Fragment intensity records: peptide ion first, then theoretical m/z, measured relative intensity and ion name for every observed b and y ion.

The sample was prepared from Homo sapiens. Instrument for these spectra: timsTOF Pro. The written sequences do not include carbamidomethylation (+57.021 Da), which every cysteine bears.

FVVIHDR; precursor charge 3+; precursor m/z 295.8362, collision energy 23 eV
290.146 : 0.60 (y2)
320.182 : 0.45 (y5^2+)
369.716 : 0.43 (y6^2+)
427.205 : 0.63 (y3)
540.289 : 1.00 (y4)
639.357 : 0.52 (y5)

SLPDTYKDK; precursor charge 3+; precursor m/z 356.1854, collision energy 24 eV
385.190 : 0.68 (y6^2+)
390.235 : 0.57 (y3)
433.716 : 0.77 (y7^2+)
553.298 : 1.00 (y4)
654.346 : 0.31 (y5)
769.373 : 0.63 (y6)
866.425 : 0.37 (y7)

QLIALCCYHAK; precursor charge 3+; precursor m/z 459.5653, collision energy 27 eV
242.150 : 0.50 (b2)
259.640 : 0.98 (y4^2+)
355.209 : 0.77 (y3)
355.234 : 0.56 (b3)
419.670 : 0.76 (y6^2+)
476.212 : 1.00 (y7^2+)
511.731 : 0.57 (y8^2+)
518.272 : 0.58 (y4)
580.273 : 0.57 (b9^2+)
678.303 : 0.47 (y5)
838.333 : 0.48 (y6)
951.418 : 0.14 (y7)
1022.455 : 0.46 (y8)
1022.480 : 0.78 (b8)

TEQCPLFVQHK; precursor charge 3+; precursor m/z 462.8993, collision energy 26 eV
147.113 : 0.66 (y1)
231.098 : 0.58 (b2)
284.172 : 0.67 (y2)
359.156 : 0.82 (b3)
412.230 : 0.38 (y3)
434.756 : 0.92 (y7^2+)
511.299 : 0.85 (y4)
514.771 : 0.52 (y8^2+)
519.187 : 0.53 (b4)
578.800 : 1.00 (y9^2+)
616.240 : 0.40 (b5)
658.367 : 0.64 (y5)
729.324 : 0.45 (b6)
771.451 : 0.52 (y6)
868.504 : 0.60 (y7)
1028.535 : 0.42 (y8)

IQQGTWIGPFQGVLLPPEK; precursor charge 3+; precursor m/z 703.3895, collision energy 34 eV
470.261 : 1.00 (y4)
528.278 : 0.53 (b5)
583.345 : 0.51 (y5)
641.364 : 0.16 (y12^2+)
696.429 : 0.37 (y6)
714.357 : 0.38 (b6)
795.497 : 0.42 (y7)
827.441 : 0.41 (b7)
852.519 : 0.42 (y8)
884.462 : 0.24 (b8)
934.009 : 0.47 (y17^2+)
980.578 : 0.16 (y9)
1281.720 : 0.33 (y12)

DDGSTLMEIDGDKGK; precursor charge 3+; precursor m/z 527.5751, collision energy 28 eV
224.132 : 0.43 (y4^2+)
231.061 : 0.63 (b2)
288.083 : 0.55 (b3)
310.156 : 0.14 (y6^2+)
332.229 : 0.56 (y3)
431.219 : 0.39 (y8^2+)
447.256 : 0.64 (y4)
476.162 : 0.69 (b5)
496.740 : 0.36 (y9^2+)
504.278 : 0.71 (y5)
553.282 : 0.36 (y10^2+)
589.246 : 0.52 (b6)
603.805 : 0.45 (y11^2+)
619.305 : 1.00 (y6)
647.321 : 0.33 (y12^2+)
675.832 : 0.60 (y13^2+)
720.287 : 0.27 (b7)
732.389 : 0.43 (y7)
849.329 : 0.36 (b8)
861.431 : 0.76 (y8)
992.472 : 0.25 (y9)
1105.556 : 0.34 (y10)

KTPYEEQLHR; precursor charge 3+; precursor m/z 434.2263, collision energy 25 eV
312.178 : 0.82 (y2)
536.265 : 1.00 (y8^2+)
619.309 : 0.72 (b5)
682.363 : 0.71 (y5)
811.406 : 0.39 (y6)
974.469 : 0.12 (y7)
1071.522 : 0.44 (y8)

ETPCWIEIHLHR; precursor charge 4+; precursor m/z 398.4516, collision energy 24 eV
312.178 : 0.59 (y2)
338.206 : 0.34 (y5^2+)
402.727 : 0.27 (y6^2+)
425.262 : 0.49 (y3)
488.181 : 0.40 (b4)
562.321 : 0.37 (y4)
674.260 : 0.44 (b5)
675.405 : 1.00 (y5)
804.448 : 0.48 (y6)

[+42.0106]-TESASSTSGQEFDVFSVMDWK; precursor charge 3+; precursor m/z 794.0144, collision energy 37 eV
333.192 : 0.32 (y2)
360.140 : 0.53 (b3)
448.219 : 0.66 (y3)
579.260 : 0.79 (y4)
765.360 : 0.46 (y6)
794.361 : 1.00 (y13^2+)
912.428 : 0.34 (y7)
1126.524 : 0.53 (y9)

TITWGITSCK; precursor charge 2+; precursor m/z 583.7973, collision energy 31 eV
307.143 : 0.40 (y2)
316.187 : 0.39 (b3)
394.175 : 0.79 (y3)
495.223 : 0.81 (y4)
559.287 : 0.35 (b5)
608.307 : 0.36 (y5)
665.329 : 1.00 (y6)
672.372 : 0.53 (b6)
851.408 : 0.19 (y7)
952.456 : 0.68 (y8)
1020.482 : 0.34 (b9)
1065.540 : 0.40 (y9)

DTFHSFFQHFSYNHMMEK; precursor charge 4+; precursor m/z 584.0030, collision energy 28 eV
276.155 : 0.44 (y2)
338.151 : 0.57 (y5^2+)
407.196 : 0.48 (y3)
538.236 : 0.38 (y4)
574.251 : 0.76 (b9^2+)
588.241 : 0.42 (b5)
662.284 : 0.45 (y10^2+)
675.295 : 0.37 (y5)
735.310 : 0.08 (b6)
789.338 : 0.33 (y6)
829.855 : 1.00 (b13^2+)
882.378 : 0.25 (b7)
1039.434 : 0.35 (y8)

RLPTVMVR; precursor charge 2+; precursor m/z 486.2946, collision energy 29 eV
270.192 : 0.55 (b2)
274.187 : 0.03 (y2)
367.245 : 0.27 (b3)
405.228 : 0.32 (y3)
468.293 : 0.52 (b4)
504.296 : 0.65 (y4)
567.361 : 0.32 (b5)
605.344 : 0.49 (y5)
698.402 : 0.21 (b6)
702.397 : 1.00 (y6)
797.470 : 0.10 (b7)
815.481 : 0.40 (y7)